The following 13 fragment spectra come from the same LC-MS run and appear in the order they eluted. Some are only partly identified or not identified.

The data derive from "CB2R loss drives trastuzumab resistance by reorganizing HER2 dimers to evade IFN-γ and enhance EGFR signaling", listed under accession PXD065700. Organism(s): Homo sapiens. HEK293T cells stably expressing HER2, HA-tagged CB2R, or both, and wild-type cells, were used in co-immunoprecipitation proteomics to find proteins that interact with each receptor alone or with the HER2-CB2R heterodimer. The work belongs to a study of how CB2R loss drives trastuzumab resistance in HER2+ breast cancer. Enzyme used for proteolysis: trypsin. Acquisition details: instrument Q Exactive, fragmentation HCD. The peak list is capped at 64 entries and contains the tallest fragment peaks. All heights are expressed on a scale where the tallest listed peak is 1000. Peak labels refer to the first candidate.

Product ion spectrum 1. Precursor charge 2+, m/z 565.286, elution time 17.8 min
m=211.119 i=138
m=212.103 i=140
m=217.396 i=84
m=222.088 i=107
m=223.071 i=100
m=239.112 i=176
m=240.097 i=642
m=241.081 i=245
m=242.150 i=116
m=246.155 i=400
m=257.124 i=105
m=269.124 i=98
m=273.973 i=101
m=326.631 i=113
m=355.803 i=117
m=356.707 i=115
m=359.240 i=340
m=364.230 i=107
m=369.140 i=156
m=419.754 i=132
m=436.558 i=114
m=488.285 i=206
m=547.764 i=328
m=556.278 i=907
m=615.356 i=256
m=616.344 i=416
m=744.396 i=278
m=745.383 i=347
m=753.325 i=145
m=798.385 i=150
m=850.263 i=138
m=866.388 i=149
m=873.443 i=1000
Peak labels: 246.155 [y2 +AR]; 359.240 [y3 +L]; 488.285 [y4 +Q(deam)]; 616.344 [y5 +Q]; 745.383 [y6 +E]; 873.443 [y7 +Q]; 257.124 [b2 +QQ]; 239.112 [b2-H2O]; 240.097 [b2-NH3]; 556.278 [p-H2O++]
Candidate peptides:
#1 QQQEQQ(deam)LAR - 60%
#2 QQQ(deam)EQQLAR - 35%
Protein's organism: Homo sapiens; Measured neutral mass: 1128.557 Da

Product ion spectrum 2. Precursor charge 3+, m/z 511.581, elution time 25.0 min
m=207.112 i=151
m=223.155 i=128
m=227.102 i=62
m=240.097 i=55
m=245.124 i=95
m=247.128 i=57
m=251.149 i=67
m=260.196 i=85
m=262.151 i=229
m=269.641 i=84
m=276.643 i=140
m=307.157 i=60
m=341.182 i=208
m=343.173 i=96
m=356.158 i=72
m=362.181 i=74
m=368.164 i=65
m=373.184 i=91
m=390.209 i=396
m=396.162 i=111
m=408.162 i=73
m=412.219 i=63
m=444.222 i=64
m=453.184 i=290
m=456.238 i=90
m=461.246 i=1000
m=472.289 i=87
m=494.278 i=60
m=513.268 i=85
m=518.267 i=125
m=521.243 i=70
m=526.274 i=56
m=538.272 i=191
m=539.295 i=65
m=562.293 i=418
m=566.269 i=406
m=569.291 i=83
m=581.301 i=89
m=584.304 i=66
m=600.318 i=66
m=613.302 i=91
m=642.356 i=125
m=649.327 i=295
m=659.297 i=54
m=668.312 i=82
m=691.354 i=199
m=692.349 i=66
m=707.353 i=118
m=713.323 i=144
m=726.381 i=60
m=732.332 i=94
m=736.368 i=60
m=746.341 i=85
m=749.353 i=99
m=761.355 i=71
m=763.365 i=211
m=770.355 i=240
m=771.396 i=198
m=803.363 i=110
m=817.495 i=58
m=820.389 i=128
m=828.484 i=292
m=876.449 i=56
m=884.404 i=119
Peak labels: 262.151 [y2 +SR]; 390.209 [y3 +Q]; 461.246 [y4 +A]; 562.293 [y5 +T]; 649.327 [y6 +S]; 763.365 [y7 +N]; 820.389 [y8 +G]; 569.291 [y11++ +GLF]; 396.162 [b4]; 453.184 [b5 +G]; 566.269 [b6 +L]; 770.355 [b8 +FG]; 884.404 [b9 +N]; 245.124 [y2-NH3]; 373.184 [y3-NH3]; 444.222 [y4-NH3]; 746.341 [y7-NH3]; 803.363 [y8-NH3]; 368.164 [a4]; 538.272 [a6]
Candidate peptides:
#1 (cam)-GGSHGLFGNSTAQSR - 55%
#2 GGSH(cam)GLFGNSTAQSR - 20%
Measured neutral mass: 1531.721 Da

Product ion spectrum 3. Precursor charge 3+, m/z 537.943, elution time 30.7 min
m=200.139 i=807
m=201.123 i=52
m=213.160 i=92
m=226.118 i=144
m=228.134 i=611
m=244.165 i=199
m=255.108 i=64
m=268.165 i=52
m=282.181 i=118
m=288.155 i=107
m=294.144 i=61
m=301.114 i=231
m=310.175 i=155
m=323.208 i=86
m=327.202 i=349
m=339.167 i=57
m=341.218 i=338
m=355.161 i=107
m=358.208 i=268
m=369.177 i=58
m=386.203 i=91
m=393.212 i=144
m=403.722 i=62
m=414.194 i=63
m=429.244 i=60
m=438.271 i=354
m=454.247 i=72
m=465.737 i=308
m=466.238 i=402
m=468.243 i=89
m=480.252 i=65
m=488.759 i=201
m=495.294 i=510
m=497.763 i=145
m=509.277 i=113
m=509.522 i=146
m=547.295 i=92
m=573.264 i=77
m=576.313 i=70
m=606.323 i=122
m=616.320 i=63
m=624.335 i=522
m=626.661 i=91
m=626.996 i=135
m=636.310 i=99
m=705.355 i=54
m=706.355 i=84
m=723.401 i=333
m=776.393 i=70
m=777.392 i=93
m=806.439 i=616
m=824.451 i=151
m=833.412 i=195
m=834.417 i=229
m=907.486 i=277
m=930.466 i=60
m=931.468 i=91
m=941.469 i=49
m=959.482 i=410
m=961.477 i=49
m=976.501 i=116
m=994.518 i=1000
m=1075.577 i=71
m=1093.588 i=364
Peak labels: no assignments
Candidate peptides: not identified
Measured neutral mass: 1610.807 Da

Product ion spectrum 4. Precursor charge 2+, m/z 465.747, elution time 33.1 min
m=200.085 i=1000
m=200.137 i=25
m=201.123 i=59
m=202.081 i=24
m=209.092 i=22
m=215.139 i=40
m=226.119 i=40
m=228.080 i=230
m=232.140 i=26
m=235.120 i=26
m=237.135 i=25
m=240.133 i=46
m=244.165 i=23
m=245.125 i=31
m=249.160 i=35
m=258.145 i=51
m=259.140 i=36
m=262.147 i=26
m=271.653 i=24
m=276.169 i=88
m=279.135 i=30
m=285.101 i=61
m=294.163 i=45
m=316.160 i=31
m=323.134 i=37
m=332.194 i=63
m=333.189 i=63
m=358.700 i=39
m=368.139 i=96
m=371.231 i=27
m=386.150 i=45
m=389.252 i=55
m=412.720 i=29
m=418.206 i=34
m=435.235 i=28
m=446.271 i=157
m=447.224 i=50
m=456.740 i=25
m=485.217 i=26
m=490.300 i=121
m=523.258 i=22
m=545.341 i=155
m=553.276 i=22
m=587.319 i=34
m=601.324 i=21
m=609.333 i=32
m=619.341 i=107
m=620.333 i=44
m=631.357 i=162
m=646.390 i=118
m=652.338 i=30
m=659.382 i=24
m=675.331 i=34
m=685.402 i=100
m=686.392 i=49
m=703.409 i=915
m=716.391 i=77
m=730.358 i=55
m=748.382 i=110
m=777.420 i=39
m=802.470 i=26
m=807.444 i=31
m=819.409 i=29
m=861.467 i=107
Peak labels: no assignments
Candidate peptides: no peptide assigned
Measured neutral mass: 929.479 Da

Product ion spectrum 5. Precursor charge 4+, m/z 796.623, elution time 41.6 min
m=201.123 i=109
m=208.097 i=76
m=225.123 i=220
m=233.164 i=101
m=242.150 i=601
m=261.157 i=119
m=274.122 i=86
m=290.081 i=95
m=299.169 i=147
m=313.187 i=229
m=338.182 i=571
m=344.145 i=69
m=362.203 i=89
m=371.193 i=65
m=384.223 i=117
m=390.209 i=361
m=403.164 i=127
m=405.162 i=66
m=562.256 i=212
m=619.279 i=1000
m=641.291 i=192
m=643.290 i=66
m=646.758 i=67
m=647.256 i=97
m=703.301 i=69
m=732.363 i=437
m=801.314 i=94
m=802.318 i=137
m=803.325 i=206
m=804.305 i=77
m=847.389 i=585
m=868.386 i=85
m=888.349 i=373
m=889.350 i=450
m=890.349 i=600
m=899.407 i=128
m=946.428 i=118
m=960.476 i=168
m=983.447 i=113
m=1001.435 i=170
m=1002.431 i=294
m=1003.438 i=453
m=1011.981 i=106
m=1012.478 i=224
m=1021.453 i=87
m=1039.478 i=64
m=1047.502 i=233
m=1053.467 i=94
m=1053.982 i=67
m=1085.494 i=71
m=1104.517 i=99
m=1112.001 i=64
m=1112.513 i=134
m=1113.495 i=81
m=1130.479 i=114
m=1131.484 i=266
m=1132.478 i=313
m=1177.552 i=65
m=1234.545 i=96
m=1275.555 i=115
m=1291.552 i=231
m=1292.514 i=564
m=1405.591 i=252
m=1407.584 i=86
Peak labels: 390.209 [y4]; 562.256 [y6 +GD]; 619.279 [y7 +G]; 732.363 [y8 +L]; 847.389 [y9 +D]; 960.476 [y10 +L]; 1047.502 [y11 +S]; 1104.517 [y12 +G]; 242.150 [b2 +LQ]; 313.187 [b3 +A]; 384.223 [b4 +A]; 1113.495 [b10]; 983.447 [b19++]; 225.123 [b2-NH3]; 946.428 [b18-NH3++]; 344.145 [int. LDD]; 371.193 [int. AALD]
Candidate peptides:
#1 LQAALDDE(cam)EAGGRPAMEPGNGSLDLGGDSAGR - 10%
#2 LQAALDDEE(cam)AGGRPAMEPGNGSLDLGGDSAGR - 10%
#3 LQAALD(cam)DEEAGGRPAMEPGNGSLDLGGDSAGR - 5%
#4 LQAALDD(cam)EEAGGRPAMEPGNGSLDLGGDSAGR - 5%
Measured neutral mass: 3182.463 Da

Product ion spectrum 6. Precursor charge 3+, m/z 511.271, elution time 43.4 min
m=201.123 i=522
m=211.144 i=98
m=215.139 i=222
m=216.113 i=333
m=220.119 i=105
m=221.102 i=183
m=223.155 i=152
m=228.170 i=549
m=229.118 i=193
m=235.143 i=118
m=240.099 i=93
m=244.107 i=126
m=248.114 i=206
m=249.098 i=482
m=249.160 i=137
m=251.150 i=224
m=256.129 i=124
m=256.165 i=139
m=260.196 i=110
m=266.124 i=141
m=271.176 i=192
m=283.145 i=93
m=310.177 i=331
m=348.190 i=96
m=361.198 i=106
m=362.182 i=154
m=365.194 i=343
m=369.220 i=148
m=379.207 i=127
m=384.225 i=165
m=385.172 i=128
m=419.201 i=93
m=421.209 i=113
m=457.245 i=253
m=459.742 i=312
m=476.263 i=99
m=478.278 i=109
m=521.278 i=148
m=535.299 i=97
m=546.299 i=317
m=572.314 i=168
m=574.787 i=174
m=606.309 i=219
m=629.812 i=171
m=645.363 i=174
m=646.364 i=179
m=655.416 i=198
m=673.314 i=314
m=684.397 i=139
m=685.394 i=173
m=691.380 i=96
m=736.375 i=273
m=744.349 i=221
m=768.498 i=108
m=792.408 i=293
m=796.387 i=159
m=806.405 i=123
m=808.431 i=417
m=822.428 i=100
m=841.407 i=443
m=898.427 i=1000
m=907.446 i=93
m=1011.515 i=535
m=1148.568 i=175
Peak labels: 310.177 [y2 +YK]; 457.245 [y3 +F]; 673.314 [y5 +TD]; 744.349 [y6 +A]; 841.407 [y7 +P]; 421.209 [y7++]; 898.427 [y8 +G]; 1011.515 [y9 +L]; 1148.568 [y10 +H]; 574.787 [y10++]; 256.165 [b2 +(cam)-VV]; 384.225 [b3 +Q]; 521.278 [b4 +H]; 691.380 [b6 +LG]; 629.812 [y11-H2O++]; 228.170 [a2]; 365.194 [int. VQH]; 379.207 [int. QHL]; 385.172 [int. PATD]; 478.278 [int. VQHL]
Candidate peptides:
#1 (cam)-VVQHLGPATDFYK - 70%
Measured neutral mass: 1530.791 Da

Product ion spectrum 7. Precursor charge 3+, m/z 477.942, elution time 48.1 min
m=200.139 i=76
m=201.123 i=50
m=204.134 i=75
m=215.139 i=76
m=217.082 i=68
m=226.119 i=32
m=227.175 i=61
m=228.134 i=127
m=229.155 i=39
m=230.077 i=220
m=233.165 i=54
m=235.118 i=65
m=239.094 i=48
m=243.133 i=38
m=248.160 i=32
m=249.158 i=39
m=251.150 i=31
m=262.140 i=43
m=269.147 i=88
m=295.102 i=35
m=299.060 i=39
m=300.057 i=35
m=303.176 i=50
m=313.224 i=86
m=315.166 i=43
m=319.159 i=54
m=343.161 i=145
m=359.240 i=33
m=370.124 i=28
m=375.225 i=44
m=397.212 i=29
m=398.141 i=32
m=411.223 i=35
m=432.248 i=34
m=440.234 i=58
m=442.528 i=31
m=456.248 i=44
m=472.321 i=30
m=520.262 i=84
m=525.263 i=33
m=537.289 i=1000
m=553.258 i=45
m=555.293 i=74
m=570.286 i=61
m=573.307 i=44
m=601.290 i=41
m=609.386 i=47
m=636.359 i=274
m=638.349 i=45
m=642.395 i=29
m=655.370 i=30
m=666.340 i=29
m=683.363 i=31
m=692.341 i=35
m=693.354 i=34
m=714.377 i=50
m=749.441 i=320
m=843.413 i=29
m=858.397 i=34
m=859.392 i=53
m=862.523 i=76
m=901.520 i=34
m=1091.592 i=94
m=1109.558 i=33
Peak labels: 303.176 [y2 +QR]; 440.234 [y3 +H]; 537.289 [y4 +P]; 269.147 [y4++]; 636.359 [y5 +V]; 749.441 [y6 +L]; 375.225 [y6++]; 862.523 [y7 +I]; 1091.592 [y9 +N(deam)N]; 228.134 [b3 +LGG]; 456.248 [b5 +IN(deam)]; 570.286 [b6 +N]; 683.363 [b7 +I]; 520.262 [y4-NH3]; 553.258 [b6-NH3]; 666.340 [b7-NH3]; 200.139 [a3]; 227.175 [int. IL]; 230.077 [int. N(deam)N]; 235.118 [int. PH]; 343.161 [int. IN(deam)N]
Candidate peptides:
#1 LGGIN(deam)NILVPHQR - 75%
#2 LGGINN(deam)ILVPHQR - 20%
Measured neutral mass: 1430.804 Da

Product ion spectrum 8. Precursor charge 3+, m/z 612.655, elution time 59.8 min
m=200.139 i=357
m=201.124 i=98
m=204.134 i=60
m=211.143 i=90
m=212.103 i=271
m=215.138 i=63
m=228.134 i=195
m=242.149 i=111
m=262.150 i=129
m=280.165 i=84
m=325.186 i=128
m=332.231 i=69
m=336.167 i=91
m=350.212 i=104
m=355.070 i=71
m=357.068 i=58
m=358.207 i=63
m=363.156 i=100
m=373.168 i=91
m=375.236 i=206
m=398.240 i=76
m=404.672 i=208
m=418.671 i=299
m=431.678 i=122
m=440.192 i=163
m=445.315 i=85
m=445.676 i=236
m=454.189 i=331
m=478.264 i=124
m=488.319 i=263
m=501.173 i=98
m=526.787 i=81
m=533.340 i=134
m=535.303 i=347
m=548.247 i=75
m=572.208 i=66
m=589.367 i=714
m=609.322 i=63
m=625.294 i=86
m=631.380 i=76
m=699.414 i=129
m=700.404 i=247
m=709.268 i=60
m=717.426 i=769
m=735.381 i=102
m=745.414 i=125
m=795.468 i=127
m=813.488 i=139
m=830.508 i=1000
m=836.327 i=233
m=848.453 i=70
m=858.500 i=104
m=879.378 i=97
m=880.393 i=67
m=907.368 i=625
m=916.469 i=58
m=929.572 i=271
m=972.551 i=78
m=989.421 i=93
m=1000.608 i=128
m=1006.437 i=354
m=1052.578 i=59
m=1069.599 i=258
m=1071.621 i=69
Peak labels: 262.150 [y2 +SR]; 375.236 [y3 +L]; 488.319 [y4 +L]; 589.367 [y5 +T]; 717.426 [y6 +Q]; 830.508 [y7 +L]; 929.572 [y8 +V]; 1000.608 [y9 +A]; 336.167 [b3 +PTH]; 548.247 [b5 +PD]; 836.327 [b7 +C(cam)Q]; 418.671 [b7++]; 907.368 [b8 +A]; 454.189 [b8++]; 1006.437 [b9 +V]; 358.207 [y3-NH3]; 699.414 [y6-H2O]; 700.404 [y6-NH3]; 350.212 [y6-H2O++]; 813.488 [y7-NH3]; 445.676 [b8-NH3++]; 989.421 [b9-NH3]; 879.378 [a8]; 201.124 [int. LS]; 215.138 [int. TL]; 242.149 [int. LQ]; 501.173 [int. PDC(cam)Q]; 572.208 [int. PDC(cam)QA]
Candidate peptides:
#1 PTHPDC(cam)QAVLQTLLSR - 99%
Mods: carbamidomethylation on C6; Theoretical neutral mass: 1834.9360 Da; Backbone bonds with an ion: 10 of 15; Protein's organism: Homo sapiens; Measured neutral mass: 1834.943 Da

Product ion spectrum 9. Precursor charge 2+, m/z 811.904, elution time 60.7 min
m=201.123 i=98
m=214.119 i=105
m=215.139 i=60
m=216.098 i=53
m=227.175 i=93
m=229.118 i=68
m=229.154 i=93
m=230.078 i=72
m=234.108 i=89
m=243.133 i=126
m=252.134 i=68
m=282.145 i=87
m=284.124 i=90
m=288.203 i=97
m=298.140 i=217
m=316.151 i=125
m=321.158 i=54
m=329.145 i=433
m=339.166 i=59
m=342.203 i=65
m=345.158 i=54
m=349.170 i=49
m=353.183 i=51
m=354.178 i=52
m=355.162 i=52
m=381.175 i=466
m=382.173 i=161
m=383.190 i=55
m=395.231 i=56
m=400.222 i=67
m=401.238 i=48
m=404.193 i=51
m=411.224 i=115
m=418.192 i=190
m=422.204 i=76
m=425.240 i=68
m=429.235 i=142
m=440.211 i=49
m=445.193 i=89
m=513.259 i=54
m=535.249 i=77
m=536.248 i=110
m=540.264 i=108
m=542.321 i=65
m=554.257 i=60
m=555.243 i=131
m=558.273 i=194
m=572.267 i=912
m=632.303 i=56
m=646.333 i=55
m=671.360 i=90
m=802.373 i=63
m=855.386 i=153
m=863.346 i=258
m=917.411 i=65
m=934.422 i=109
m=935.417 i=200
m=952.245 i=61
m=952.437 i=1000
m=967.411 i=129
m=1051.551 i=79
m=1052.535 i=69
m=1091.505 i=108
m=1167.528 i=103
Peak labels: 234.108 [y2 +TN]; 418.192 [y4 +PS]; 572.267 [y6 +PG]; 855.386 [y9 +PGE]; 952.437 [y10 +P]; 227.175 [b2 +LL]; 342.203 [b3 +D]; 429.235 [b4 +S]; 542.321 [b5 +L]; 671.360 [b6 +E]; 216.098 [y2-H2O]; 554.257 [y6-H2O]; 555.243 [y6-NH3]; 934.422 [y10-H2O]; 935.417 [y10-NH3]; 411.224 [b4-H2O]; 401.238 [a4]; 201.123 [int. SL]; 215.139 [int. LE-CO]; 229.118 [int. LD]; 243.133 [int. LE]; 252.134 [int. PPG]; 284.124 [int. PGE]; 298.140 [int. LDS-H2O]; 316.151 [int. LDS]; 339.166 [int. PGPS]; 381.175 [int. EPPG]; 440.211 [int. PGPST]; 445.193 [int. DSLE]; 535.249 [int. PPGEPG]
Candidate peptides:
#1 LLDSLEPPGEPGPSTN - 99%
Mods: none; Theoretical neutral mass: 1621.7835 Da; Backbone bonds with an ion: 9 of 15; Protein's organism: Homo sapiens; Measured neutral mass: 1621.793 Da

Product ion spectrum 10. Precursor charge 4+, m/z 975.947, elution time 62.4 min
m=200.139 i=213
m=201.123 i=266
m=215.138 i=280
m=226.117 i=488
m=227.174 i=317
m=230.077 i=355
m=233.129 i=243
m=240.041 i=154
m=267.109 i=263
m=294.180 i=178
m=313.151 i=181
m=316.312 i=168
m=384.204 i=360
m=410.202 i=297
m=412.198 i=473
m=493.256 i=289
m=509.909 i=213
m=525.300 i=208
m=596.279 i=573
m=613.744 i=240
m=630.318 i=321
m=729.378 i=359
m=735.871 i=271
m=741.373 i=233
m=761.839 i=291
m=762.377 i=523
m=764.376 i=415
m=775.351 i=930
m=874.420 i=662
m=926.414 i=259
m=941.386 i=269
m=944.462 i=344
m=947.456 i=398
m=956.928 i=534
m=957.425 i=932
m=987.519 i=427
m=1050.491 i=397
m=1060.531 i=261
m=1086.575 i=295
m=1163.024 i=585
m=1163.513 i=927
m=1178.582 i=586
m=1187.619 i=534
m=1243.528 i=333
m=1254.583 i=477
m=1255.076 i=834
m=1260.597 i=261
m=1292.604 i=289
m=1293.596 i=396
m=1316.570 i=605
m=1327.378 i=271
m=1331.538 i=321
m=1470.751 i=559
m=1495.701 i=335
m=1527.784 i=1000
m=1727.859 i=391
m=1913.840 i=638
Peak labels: 493.256 [y5]; 630.318 [y6 +H]; 729.378 [y7 +V]; 944.462 [y9 +TN]; 1178.582 [y11 +SF]; 1293.596 [y12 +N(deam)]; 1913.840 [y18]; 957.425 [y18++]; 1163.024 [y22++]; 1255.076 [y24++ +PS]; 230.077 [b2 +DN]; 200.139 [y2-H2O]; 201.123 [y2-NH3]; 775.351 [y15-NH3++]; 226.117 [int. PGA]; 313.151 [int. SPGA]; 410.202 [int. PSPGA]; 412.198 [int. PGAW]; 596.279 [int. PSPGAW]
Candidate peptides:
#1 DNTTGSNSSLNTSLPSPGAWPYSASDN(deam)SFTNVHSTSAK - 80%
Measured neutral mass: 3899.759 Da

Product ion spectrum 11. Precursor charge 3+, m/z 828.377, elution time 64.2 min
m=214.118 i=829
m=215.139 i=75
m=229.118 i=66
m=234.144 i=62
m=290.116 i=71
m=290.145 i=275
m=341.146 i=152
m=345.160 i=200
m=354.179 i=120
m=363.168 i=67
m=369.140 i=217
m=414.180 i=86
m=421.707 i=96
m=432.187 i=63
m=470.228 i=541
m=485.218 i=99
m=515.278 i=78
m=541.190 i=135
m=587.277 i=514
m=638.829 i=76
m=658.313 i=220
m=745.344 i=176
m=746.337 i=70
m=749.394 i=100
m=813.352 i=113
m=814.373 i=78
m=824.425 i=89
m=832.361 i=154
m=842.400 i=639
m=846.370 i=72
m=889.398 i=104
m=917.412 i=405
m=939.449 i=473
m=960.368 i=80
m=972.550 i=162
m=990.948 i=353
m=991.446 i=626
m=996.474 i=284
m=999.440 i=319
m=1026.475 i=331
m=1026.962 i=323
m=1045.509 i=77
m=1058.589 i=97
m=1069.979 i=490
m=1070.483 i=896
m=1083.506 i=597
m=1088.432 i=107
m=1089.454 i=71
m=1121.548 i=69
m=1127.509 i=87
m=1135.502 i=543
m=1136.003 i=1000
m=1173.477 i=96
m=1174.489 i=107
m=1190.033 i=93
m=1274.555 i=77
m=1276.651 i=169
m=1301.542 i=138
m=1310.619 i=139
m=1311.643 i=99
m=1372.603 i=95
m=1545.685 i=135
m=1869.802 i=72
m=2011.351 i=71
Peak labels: 290.145 [y2 +DR]; 587.277 [y5 +PAE]; 658.313 [y6 +A]; 745.344 [y7 +S]; 842.400 [y8 +P]; 421.707 [y8++]; 939.449 [y9 +P]; 470.228 [y9++]; 996.474 [y10 +G]; 1083.506 [y11 +S]; 1310.619 [y13 +QV]; 832.361 [y16++ +TD(na)D]; 917.412 [y18++ +GL]; 990.948 [y19++ +F]; 1026.475 [y20++ +A]; 1069.979 [y21++ +S]; 1135.502 [y22++ +M]; 214.118 [b2 +NV]; 345.160 [b3 +M]; 432.187 [b4 +S]; 1173.477 [b11]; 1301.542 [b12 +Q]; 414.180 [b4-H2O]; 485.218 [b5-H2O]; 215.139 [int. LT]; 290.116 [int. MSA]; 363.168 [int. SAFG]; 991.446 [y19++ M+1]; 1070.483 [y21++ M+1]; 1136.003 [y22++ M+1]; 1174.489 [b11 M+1]
Candidate peptides:
#1 NVMSAFGLTDDQVSGPPSAPAEDR with a sodium ion in place of a proton (+21.982 Da); the site is not settled - 90%
Protein's organism: Homo sapiens; Measured neutral mass: 2482.109 Da

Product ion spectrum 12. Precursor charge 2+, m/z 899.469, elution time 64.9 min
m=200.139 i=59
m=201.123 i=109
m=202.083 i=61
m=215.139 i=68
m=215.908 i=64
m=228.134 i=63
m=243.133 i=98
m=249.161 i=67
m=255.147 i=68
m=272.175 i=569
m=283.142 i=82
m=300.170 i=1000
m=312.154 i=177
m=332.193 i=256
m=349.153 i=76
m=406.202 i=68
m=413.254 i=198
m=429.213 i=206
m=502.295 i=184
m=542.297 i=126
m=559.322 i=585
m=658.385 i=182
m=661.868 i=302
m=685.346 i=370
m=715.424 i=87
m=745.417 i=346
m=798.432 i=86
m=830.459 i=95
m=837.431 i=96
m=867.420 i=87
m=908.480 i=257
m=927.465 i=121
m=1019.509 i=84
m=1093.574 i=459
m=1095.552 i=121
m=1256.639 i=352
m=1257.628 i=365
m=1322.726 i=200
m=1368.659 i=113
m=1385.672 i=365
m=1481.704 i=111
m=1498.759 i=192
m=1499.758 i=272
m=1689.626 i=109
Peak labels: 332.193 [y3 +GQK]; 502.295 [y5 +GI]; 559.322 [y6 +G]; 658.385 [y7 +V]; 745.417 [y8 +S]; 908.480 [y9 +Y]; 1093.574 [y11 +GQ]; 1256.639 [y12 +Y]; 1385.672 [y13 +E]; 1498.759 [y14 +L]; 300.170 [b2 +IW]; 413.254 [b3 +L]; 542.297 [b4 +E]; 1019.509 [y10-NH3]; 1368.659 [y13-NH3]; 1481.704 [y14-NH3]; 272.175 [a2]; 215.139 [int. LE-CO]; 228.134 [int. GGI]; 243.133 [int. LE]; 349.153 [int. YGQ]; 429.213 [int. WLE]; 1499.758 [y14 M+1]
Candidate peptides:
#1 IWLEYGQYSVGGIGQK - 99%
Mods: none; Theoretical neutral mass: 1796.9097 Da; Backbone bonds with an ion: 10 of 15; Protein's organism: Homo sapiens; Measured neutral mass: 1796.923 Da

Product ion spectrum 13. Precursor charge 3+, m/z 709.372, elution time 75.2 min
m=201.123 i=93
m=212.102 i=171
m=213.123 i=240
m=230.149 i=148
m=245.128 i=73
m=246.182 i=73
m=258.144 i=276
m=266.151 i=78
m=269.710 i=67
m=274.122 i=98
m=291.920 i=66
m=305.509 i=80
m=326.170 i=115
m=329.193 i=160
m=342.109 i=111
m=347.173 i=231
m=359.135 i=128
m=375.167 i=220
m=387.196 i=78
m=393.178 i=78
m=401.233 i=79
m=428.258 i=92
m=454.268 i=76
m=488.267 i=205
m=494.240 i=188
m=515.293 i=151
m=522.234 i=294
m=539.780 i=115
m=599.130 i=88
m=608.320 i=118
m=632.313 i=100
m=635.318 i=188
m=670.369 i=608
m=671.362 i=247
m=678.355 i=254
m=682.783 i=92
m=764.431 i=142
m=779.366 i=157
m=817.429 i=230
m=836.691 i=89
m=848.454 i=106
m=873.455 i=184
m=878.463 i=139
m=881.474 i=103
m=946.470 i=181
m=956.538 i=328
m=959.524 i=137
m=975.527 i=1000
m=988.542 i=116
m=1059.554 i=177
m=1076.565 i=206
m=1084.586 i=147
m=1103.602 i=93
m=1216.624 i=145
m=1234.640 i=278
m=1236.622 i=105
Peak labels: 764.431 [y6]; 878.463 [y7 +N]; 975.527 [y8 +P]; 488.267 [y8++]; 1076.565 [y9 +T]; 1234.640 [y11 +GT]; 258.144 [b2 +(cam)-LS]; 632.313 [b6]; 779.366 [b7 +F]; 1059.554 [y9-NH3]; 1216.624 [y11-H2O]; 230.149 [a2]; 212.102 [int. PGG]; 375.167 [int. PGGY]; 522.234 [int. PGGYF]; 635.318 [int. PGGYFI]
Candidate peptides:
#1 (cam)-LSPGGYFIGTTPNSFELIR - 35%
Measured neutral mass: 2125.094 Da